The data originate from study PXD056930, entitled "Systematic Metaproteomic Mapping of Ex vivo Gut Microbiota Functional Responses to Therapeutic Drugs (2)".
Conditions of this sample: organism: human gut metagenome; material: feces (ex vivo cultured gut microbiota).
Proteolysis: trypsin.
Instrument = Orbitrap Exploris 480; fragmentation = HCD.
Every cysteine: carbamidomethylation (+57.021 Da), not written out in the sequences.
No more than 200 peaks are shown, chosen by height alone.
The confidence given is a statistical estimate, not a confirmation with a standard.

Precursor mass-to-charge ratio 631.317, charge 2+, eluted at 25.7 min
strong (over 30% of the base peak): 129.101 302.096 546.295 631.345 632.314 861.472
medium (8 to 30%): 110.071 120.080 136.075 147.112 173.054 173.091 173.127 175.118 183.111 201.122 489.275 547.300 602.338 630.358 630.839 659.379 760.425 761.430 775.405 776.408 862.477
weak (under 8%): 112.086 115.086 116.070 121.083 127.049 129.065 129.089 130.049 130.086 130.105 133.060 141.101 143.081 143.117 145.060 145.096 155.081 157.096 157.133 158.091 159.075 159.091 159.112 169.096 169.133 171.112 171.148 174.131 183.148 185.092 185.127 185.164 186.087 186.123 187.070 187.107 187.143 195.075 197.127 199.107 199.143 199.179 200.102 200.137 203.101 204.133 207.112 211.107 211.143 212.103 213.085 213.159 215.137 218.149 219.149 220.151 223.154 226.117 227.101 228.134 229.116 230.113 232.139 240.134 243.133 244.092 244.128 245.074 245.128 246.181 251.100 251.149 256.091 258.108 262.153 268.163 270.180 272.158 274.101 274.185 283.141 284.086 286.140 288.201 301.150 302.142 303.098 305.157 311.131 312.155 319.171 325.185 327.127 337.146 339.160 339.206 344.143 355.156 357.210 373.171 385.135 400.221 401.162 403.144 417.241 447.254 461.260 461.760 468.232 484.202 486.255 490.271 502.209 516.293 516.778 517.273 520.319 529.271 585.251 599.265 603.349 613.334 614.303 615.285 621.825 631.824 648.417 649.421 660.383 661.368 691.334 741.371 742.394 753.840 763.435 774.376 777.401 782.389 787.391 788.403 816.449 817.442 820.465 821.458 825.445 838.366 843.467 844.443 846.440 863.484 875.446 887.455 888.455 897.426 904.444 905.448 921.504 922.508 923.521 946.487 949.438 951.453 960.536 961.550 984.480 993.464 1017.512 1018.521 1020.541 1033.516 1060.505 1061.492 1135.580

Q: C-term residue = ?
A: Residue: arginine (R).

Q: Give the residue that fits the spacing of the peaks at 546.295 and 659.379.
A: The interval measures 113.084 and matches leucine or isoleucine (L/I), residue mass 113.084.

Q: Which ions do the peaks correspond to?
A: 175.118 [y1 +R], 232.139 [y2 +G], 319.171 [y3 +S], 489.275 [y5 +GI], 546.295 [y6 +G], 659.379 [y7 +L], 760.425 [y8 +T], 861.472 [y9 +T], 960.536 [y10 +V], 173.054 [b2 +GD], 302.096 [b3 +E], 401.162 [b4 +V], 502.209 [b5 +T], 158.091 [y1-17], 302.142 [y3-17], 529.271 [y6-17], 843.467 [y9-18], 844.443 [y9-17], 284.086 [b3-18], 484.202 [b5-18], 585.251 [b6-18], 145.060 [a2], 274.101 [a3], 373.171 [a4], 228.134 [int LGG], 272.158 [int TLG], 344.143 [int DEV], 112.086 [immonium R-17], 303.098 [b3 isotope], 547.300 [y6 isotope], 660.383 [y7 isotope], 761.430 [y8 isotope], 862.477 [y9 isotope], 863.484 [y9 2nd isotope]

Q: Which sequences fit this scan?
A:
* GDEVTTLGGISGR, probability 90%

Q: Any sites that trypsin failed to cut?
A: It has none.

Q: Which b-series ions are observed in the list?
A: b2, b3, b4 and b5.